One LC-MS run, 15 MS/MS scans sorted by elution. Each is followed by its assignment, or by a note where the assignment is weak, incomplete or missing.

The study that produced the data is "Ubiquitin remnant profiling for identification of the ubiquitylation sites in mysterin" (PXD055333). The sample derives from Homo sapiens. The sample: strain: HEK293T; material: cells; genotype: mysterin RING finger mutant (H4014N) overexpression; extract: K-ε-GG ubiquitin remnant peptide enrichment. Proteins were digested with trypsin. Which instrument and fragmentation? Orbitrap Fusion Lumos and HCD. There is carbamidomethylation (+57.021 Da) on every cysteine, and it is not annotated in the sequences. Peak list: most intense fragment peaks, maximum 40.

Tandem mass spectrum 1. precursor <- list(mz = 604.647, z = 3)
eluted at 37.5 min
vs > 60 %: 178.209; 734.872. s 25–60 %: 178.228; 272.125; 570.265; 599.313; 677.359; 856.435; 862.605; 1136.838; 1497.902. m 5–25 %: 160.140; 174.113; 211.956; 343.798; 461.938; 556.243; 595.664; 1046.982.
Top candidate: TK[GG]DGVVEITGKHEER
ID confidence: highly likely, 90%
Bonds covered: 4 of 14 | Residues whose order the peaks leave open: T1-K2, G4-V5, V6-K11, H12-R15
Assignments:
| m/z | ion |
|---|---|
| 570.265 | y_4 |
| 599.313 | y_10++ |
| 677.359 | y_12++ |
| 734.872 | y_13++ |
| 272.125 | int DGV |

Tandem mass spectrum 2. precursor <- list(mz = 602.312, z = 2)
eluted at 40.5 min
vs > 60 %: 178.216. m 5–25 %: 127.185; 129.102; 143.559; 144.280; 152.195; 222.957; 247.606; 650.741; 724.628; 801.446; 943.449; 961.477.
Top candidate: K[GG]CAADLGLNK
ID confidence: highly likely, 90%
Bonds covered: 3 of 9 | Residues whose order the peaks leave open: A3-L8, N9-K10
Assignments:
| m/z | ion |
|---|---|
| 801.446 | y_8 |
| 961.477 | y_9 |
| 943.449 | b_8 |
| 129.102 | y_1-H2O |

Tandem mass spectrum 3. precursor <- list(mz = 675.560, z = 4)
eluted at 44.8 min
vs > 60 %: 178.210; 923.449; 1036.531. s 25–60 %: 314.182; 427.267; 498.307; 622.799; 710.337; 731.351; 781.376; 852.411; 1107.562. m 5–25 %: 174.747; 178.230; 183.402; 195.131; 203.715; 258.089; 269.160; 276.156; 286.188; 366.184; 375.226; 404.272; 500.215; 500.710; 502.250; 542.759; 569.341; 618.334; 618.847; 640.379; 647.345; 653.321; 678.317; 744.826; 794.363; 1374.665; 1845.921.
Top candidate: LCHK[GG]GECLVDEPCKQPCTTPR
ID confidence: highly likely, 90%
Bonds covered: 7 of 20 | Residues whose order the peaks leave open: L1-K4, E6-C7, D10-E11, P12-Q15, P16-R21
Assignments:
| m/z | ion |
|---|---|
| 731.351 | y_6 |
| 366.184 | y_6++ |
| 622.799 | y_10++ |
| 744.826 | y_12++ |
| 794.363 | y_13++ |
| 653.321 | b_4 |
| 710.337 | b_5 |
| 500.215 | b_7++ |
| 678.317 | y_11-H2O++ |

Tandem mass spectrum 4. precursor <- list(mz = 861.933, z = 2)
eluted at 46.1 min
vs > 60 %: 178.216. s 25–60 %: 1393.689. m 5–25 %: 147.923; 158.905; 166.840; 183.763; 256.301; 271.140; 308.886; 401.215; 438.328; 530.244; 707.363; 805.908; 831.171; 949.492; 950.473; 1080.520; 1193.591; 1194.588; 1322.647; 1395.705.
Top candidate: SK[GG]AELMEISEDKTK
ID confidence: highly likely, 90%
Bonds covered: 6 of 13 | Residues whose order the peaks leave open: S1-K2, E7-I8, S9-K14
Assignments:
| m/z | ion |
|---|---|
| 707.363 | y_6 |
| 949.492 | y_8 |
| 1080.520 | y_9 |
| 1193.591 | y_10 |
| 1322.647 | y_11 |
| 1393.689 | y_12 |
| 401.215 | b_3 |
| 1194.588 | y_10 M+1 |

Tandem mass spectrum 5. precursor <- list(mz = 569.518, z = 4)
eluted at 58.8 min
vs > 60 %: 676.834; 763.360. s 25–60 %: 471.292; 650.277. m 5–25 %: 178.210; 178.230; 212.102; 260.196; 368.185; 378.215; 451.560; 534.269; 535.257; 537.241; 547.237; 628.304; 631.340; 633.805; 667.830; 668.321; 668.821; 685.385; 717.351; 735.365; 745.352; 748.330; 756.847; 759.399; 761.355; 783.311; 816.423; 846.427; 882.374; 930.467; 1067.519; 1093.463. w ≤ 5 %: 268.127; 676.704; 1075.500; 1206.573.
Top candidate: K[GG]YEDICPSTHNMDVPNIK
ID confidence: almost certain, 99%
Bonds covered: 11 of 17 | Residues whose order the peaks leave open: K1-E3, S8-T9, D13-V14, P15-N16, I17-K18
Assignments:
| m/z | ion |
|---|---|
| 260.196 | y_2 |
| 471.292 | y_4 |
| 685.385 | y_6 |
| 816.423 | y_7 |
| 930.467 | y_8 |
| 1067.519 | y_9 |
| 534.269 | y_9++ |
| 628.304 | y_11++ |
| 676.834 | y_12++ |
| 451.560 | y_12+++ |
| 756.847 | y_13++ |
| 535.257 | b_3 |
| 268.127 | b_3++ |
| 650.277 | b_4 |
| 763.360 | b_5 |
| 667.830 | y_12-H2O++ |
| 668.321 | y_12-NH3++ |
| 748.330 | y_13-NH3++ |
| 745.352 | b_5-H2O |
| 378.215 | a_2 |
| 735.365 | a_5 |
| 212.102 | int PN |
| 537.241 | int PSTHN |
| 668.821 | y_12-NH3++ M+1 |

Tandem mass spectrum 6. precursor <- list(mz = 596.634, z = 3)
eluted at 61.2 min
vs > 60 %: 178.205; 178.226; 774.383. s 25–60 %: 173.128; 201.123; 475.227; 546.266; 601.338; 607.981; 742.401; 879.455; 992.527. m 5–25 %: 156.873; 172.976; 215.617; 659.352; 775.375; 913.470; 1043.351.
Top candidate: MHGK[GG]FSLVDLAGNER
ID confidence: highly likely, 90%
Bonds covered: 4 of 14 | Residues whose order the peaks leave open: M1-V8, G12-R15
Assignments:
| m/z | ion |
|---|---|
| 475.227 | y_4 |
| 546.266 | y_5 |
| 659.352 | y_6 |
| 774.383 | y_7 |

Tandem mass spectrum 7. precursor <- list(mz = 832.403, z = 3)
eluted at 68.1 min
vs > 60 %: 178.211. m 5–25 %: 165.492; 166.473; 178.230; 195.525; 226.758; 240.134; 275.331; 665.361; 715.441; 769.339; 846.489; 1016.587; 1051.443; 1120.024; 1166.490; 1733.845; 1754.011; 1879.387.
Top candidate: EKPSYDTETDPSEGLMNVLK[GG]K
ID confidence: highly likely, 85%
Bonds covered: 5 of 20 | Residues whose order the peaks leave open: E1-T9, P11-E13, G14-L15, N17-K21
Assignments:
| m/z | ion |
|---|---|
| 715.441 | y_5 |
| 846.489 | y_6 |
| 1016.587 | y_8 |
| 665.361 | y_11++ |
| 1051.443 | b_9 |
| 1166.490 | b_10 |
| 240.134 | b_2-H2O |

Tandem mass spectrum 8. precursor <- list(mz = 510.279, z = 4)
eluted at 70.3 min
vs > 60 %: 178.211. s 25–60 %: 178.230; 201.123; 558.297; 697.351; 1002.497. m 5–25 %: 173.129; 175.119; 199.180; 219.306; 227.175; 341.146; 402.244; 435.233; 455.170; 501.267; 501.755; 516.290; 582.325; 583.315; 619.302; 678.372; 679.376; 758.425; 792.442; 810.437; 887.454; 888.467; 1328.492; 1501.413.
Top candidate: DLKPENLLLDEK[GG]NNIR
ID confidence: almost certain, 99%
Bonds covered: 10 of 15 | Residues whose order the peaks leave open: D1-E5, N14-I15
Assignments:
| m/z | ion |
|---|---|
| 175.119 | y_1 |
| 402.244 | y_3 |
| 516.290 | y_4 |
| 758.425 | y_5 |
| 887.454 | y_6 |
| 1002.497 | y_7 |
| 501.755 | y_7++ |
| 558.297 | y_8++ |
| 583.315 | b_5 |
| 697.351 | b_6 |
| 810.437 | b_7 |
| 435.233 | y_6-H2O++ |
| 201.123 | a_2 |
| 199.180 | int LL-CO |
| 227.175 | int LL |
| 341.146 | int PEN |

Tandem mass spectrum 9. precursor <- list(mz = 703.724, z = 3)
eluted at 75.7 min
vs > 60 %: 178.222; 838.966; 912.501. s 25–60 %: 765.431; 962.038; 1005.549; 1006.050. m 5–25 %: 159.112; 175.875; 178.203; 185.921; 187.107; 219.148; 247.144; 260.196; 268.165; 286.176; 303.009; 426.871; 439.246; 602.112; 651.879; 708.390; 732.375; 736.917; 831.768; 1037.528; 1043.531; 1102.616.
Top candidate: VSVFFGGLSIKK[GG]DEEVLK
ID confidence: about even, 50%
Competing matches: VSVFFGGLSIK[GG]KDEEVLK (about even, 45%)
Positional isomers that this scan does not fully resolve.
Assignments, taking the likeliest candidate:
| m/z | ion |
|---|---|
| 260.196 | y_2 |
| 732.375 | y_6 |
| 1102.616 | y_8 |
| 651.879 | y_10++ |
| 736.917 | y_12++ |
| 765.431 | y_13++ |
| 838.966 | y_14++ |
| 912.501 | y_15++ |
| 962.038 | y_16++ |
| 1005.549 | y_17++ |
| 187.107 | b_2 |
| 286.176 | b_3 |
| 268.165 | b_3-H2O |
| 159.112 | a_2 |
| 219.148 | int VF-CO |
| 247.144 | int VF |
| 1006.050 | y_17++ M+1 |

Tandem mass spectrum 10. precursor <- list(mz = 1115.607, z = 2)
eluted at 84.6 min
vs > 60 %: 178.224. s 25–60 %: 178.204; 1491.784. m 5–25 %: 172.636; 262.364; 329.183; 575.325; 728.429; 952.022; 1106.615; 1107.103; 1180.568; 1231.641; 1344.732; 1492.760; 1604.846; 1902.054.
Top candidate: EKAPSIIFIDELDAIGTK[GG]R
ID confidence: highly likely, 90%
Bonds covered: 6 of 18 | Residues whose order the peaks leave open: E1-A3, P4-I6, D10-I15, G16-R19
Assignments:
| m/z | ion |
|---|---|
| 575.325 | y_4 |
| 1231.641 | y_10 |
| 1344.732 | y_11 |
| 1491.784 | y_12 |
| 1604.846 | y_13 |
| 1902.054 | y_16 |
| 329.183 | b_3 |
| 1106.615 | precursor-H2O++ |
| 1107.103 | precursor-NH3++ |

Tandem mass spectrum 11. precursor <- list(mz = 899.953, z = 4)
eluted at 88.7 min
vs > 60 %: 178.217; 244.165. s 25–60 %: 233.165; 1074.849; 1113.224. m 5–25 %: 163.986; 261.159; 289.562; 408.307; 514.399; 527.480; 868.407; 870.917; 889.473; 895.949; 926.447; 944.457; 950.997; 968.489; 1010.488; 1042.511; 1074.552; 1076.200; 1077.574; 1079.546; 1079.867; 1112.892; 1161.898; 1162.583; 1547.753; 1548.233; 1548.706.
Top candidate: LFTSDLQDK[GG]NEYKVLEGHTDFINGLVFDPK
ID confidence: less likely, 35%
Competing matches: LFTSDLQDKNEYK[GG]VLEGHTDFINGLVFDPK (less likely, 25%)
Positional isomers that this scan does not fully resolve.
Assignments, taking the likeliest candidate:
| m/z | ion |
|---|---|
| 244.165 | y_2 |
| 889.473 | y_8 |
| 950.997 | y_17++ |
| 1112.892 | y_28+++ |
| 1161.898 | y_29+++ |
| 261.159 | b_2 |
| 1162.583 | b_9 |
| 1010.488 | b_16-H2O++ |
| 233.165 | a_2 |
| 1113.224 | y_28+++ M+1 |

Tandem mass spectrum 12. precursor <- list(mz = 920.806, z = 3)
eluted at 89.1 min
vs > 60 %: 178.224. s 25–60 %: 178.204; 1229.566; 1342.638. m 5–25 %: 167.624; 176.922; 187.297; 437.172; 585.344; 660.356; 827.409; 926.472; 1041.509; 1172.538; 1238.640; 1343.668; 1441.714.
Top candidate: TAIGK[GG]AGYTDKVVIGMDVAASEFFR
ID confidence: about even, 50%
Competing matches: TAIGKAGYTDK[GG]VVIGMDVAASEFFR (about even, 40%)
Positional isomers that this scan does not fully resolve.
Assignments, taking the likeliest candidate:
| m/z | ion |
|---|---|
| 827.409 | y_7 |
| 926.472 | y_8 |
| 1041.509 | y_9 |
| 1172.538 | y_10 |
| 1229.566 | y_11 |
| 1342.638 | y_12 |
| 1441.714 | y_13 |
| 585.344 | b_5 |
| 660.356 | b_12++ |
| 437.172 | int GYTD |

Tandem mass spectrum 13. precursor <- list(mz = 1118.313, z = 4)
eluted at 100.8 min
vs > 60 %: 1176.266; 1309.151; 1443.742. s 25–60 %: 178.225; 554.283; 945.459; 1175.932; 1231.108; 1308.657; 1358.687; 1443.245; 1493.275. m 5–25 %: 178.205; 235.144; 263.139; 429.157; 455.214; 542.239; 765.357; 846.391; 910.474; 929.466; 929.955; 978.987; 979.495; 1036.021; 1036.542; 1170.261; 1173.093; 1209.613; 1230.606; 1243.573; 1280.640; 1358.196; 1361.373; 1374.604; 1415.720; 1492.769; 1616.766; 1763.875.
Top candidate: YVEPIEDVPCGNIVGLVGVDQFLVK[GG]TGTITTFEHAHNMR
ID confidence: highly likely, 90%
Bonds covered: 13 of 38 | Residues whose order the peaks leave open: Y1-V2, E3-D7, P9-I13, G15-L16, G18-V19, Q21-L23, K25-I29, T30-E33, H34-R39
Assignments:
| m/z | ion |
|---|---|
| 765.357 | y_6 |
| 1243.573 | y_10 |
| 929.466 | y_15++ |
| 978.987 | y_16++ |
| 1173.093 | y_19++ |
| 1230.606 | y_20++ |
| 1308.657 | y_22++ |
| 1358.196 | y_23++ |
| 1443.245 | y_25++ |
| 1492.769 | y_26++ |
| 1175.932 | y_31+++ |
| 263.139 | b_2 |
| 846.391 | b_7 |
| 945.459 | b_8 |
| 235.144 | a_2 |
| 429.157 | int PCGN |
| 455.214 | int PIED |
| 542.239 | int PCGNI |
| 554.283 | int PIEDV |
| 979.495 | y_16++ M+1 |
| 1176.266 | y_31+++ M+1 |
| 1231.108 | y_20++ M+1 |
| 1309.151 | y_22++ M+1 |
| 1358.687 | y_23++ M+1 |
| 1443.742 | y_25++ M+1 |
| 1493.275 | y_26++ M+1 |

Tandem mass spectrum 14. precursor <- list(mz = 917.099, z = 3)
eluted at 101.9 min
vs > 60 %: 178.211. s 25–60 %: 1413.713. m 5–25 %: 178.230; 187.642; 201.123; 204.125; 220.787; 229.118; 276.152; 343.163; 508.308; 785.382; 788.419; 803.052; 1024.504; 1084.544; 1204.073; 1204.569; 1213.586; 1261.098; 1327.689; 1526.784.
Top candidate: VENPFDFMENISLEGK[GG]TNFFEK
ID confidence: highly likely, 90%
Bonds covered: 9 of 21 | Residues whose order the peaks leave open: V1-E2, P4-D6, F7-N10, S12-L13, G15-K16, T17-F20, E21-K22
Assignments:
| m/z | ion |
|---|---|
| 276.152 | y_2 |
| 785.382 | y_6 |
| 1084.544 | y_8 |
| 1213.586 | y_9 |
| 1413.713 | y_11 |
| 1526.784 | y_12 |
| 1024.504 | y_16++ |
| 1204.073 | y_19++ |
| 803.052 | y_19+++ |
| 1261.098 | y_20++ |
| 229.118 | b_2 |
| 343.163 | b_3 |
| 201.123 | a_2 |
| 1204.569 | y_19++ M+1 |

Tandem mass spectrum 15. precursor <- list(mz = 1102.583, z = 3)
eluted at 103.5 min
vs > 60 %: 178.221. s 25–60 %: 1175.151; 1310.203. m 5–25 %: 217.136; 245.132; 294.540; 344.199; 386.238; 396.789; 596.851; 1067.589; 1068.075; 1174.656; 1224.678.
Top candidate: MLVDDIGDVTITNDGATILK[GG]LLEVEHPAAK
ID confidence: about even, 60%
Assignments:
| m/z | ion |
|---|---|
| 386.238 | y_4 |
| 1067.589 | y_19++ |
| 1174.656 | y_21++ |
| 1310.203 | y_24++ |
| 245.132 | b_2 |
| 344.199 | b_3 |
| 217.136 | a_2 |
| 1175.151 | y_21++ M+1 |